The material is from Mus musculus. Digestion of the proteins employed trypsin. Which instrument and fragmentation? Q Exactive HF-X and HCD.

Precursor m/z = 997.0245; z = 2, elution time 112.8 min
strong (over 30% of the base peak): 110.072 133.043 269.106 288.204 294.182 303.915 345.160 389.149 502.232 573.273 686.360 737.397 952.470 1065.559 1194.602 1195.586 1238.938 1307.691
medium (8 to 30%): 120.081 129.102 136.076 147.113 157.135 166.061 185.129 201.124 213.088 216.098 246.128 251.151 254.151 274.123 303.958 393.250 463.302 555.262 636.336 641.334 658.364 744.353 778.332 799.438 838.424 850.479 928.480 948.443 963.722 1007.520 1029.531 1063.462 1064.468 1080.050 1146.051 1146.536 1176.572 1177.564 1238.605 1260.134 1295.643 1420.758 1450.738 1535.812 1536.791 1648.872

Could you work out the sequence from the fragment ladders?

The 2+ precursor at m/z 997.0245 corresponds to a neutral mass of 1992.034 Da.

y ladder (C-terminus first), start = water + proton (19.018):
y1 147.113: +128.095 = K
y2 294.182: +147.069 = F
y3 393.250: +99.068 = V
y5 636.336: +243.086 = a gap that fits D + Q, or E + N, or G + W (order open)
y7 838.424: +202.088 = a gap that fits A + M, or T + T (order open)
y8 952.470: +114.046 = N
y9 1065.559: +113.089 = L/I
y10 1194.602: +129.043 = E
y11 1307.691: +113.089 = L/I
y12 1420.758: +113.067 = L/I
y14 1648.872: +228.114 = a gap that fits D + L/I, or E + V (order open)
From the final y ion to the full peptide (MH+): 344.17 = residues not identified by this step

b series, read from the N-terminus, beginning at a proton (1.007):
b2 185.129: +184.122 = a gap that fits A + L/I (order open)
b3 345.160: +160.031 = C(+57.02)
b5 573.273: +228.113 = a gap that fits D + L/I, or E + V, or M + P (order open)
b6 686.360: +113.087 = L/I
b7 799.438: +113.078 = L/I
b8 928.480: +129.042 = E

What the steps support is [184.122 Da]C[+57.0215][228.113 Da]LLELN[202.088 Da][243.086 Da]VFK; they leave the rest open. I and L are not distinguished.

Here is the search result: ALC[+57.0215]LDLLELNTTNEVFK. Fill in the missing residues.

184.122 = AL (calculated 184.121)
228.113 = LD (calculated 228.111)
202.088 = TT (calculated 202.095)
243.086 = NE (calculated 243.086)
The peptide's calculated mass is 1992.024 Da.

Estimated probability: 0.99
Annotation: [(147.11, "y1"), (294.18, "y2"), (393.25, "y3"), (636.34, "y5"), (838.42, "y7"), (952.47, "y8"), (1065.56, "y9"), (1194.60, "y10"), (1307.69, "y11"), (1420.76, "y12"), (1535.81, "y13"), (1648.87, "y14"), (185.13, "b2"), (345.16, "b3"), (573.27, "b5"), (686.36, "b6"), (799.44, "b7"), (928.48, "b8"), (129.10, "y1-H2O"), (1177.56, "y10-NH3"), (555.26, "b5-H2O"), (157.14, "a2"), (658.36, "a6"), (216.10, "int NT"), (246.13, "int LC[+57.0215]-CO"), (274.12, "int LC[+57.0215]"), (389.15, "int C[+57.0215]LD"), (502.23, "int LC[+57.0215]LD"), (120.08, "imm. F"), (133.04, "imm. C(cam)")]